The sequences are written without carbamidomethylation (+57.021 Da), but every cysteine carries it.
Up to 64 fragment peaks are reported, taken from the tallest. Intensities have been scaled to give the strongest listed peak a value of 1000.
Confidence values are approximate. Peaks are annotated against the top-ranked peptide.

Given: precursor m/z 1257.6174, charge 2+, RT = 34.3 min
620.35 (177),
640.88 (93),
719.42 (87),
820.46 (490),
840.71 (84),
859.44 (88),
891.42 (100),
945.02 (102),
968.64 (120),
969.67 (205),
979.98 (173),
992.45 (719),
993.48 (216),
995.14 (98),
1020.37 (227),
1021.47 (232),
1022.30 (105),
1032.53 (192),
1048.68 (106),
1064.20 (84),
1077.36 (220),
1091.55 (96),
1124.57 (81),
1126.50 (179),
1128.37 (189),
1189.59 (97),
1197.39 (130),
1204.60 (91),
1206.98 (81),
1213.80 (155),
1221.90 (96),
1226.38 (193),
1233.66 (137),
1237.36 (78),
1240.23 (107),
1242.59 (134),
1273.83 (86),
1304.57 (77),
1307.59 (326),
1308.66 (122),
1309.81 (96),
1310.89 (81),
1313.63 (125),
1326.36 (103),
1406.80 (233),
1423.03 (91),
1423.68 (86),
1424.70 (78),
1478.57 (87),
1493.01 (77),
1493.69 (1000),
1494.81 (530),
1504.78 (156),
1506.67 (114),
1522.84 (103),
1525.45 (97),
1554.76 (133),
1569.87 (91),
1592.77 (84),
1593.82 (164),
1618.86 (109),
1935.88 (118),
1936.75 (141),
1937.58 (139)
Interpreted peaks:
  620.35 y6
  719.42 y7
  820.46 y8
  891.42 y9
  992.45 y10
  1091.55 y11
  1307.59 y13
  1406.80 y14
  1493.69 y15
  1592.77 y16
  1021.47 b9
  1423.68 b13
  1522.84 b14
  1189.59 b11-H2O
  1304.57 b12-H2O
  1504.78 b14-H2O
  1022.30 b9 M+1
  1308.66 y13 M+1
  1424.70 b13 M+1
  1494.81 y15 M+1
Top hit: YSLQDSDLVSVDTVTATVGSETAR
Conf.: 0.90
Theoretical neutral mass: 2513.2133 Da
Precursor mass error: +2.8 ppm
Share of listed intensity explained: 47%
Backbone bonds with an ion: 10 of 23
Protein: Protein-export membrane protein SecF (secF, A0AAC9W2F0)
Taxon: Eubacterium limosum
Order taken from the database: Y1-L8, D12-T13, G19-R24

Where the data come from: Species sampled: Eubacterium limosum. Sample details: strain: ATCC 8486; genome: CP019962.1; material: cells; treatment: gamma-butyrobetaine as growth substrate; dose: 50 mM; medium: defined anaerobic low salt medium. Digested with trypsin. The mass spectrometer used for acquisition was Orbitrap Fusion. Fragment m/z values are accurate only to about 0.5.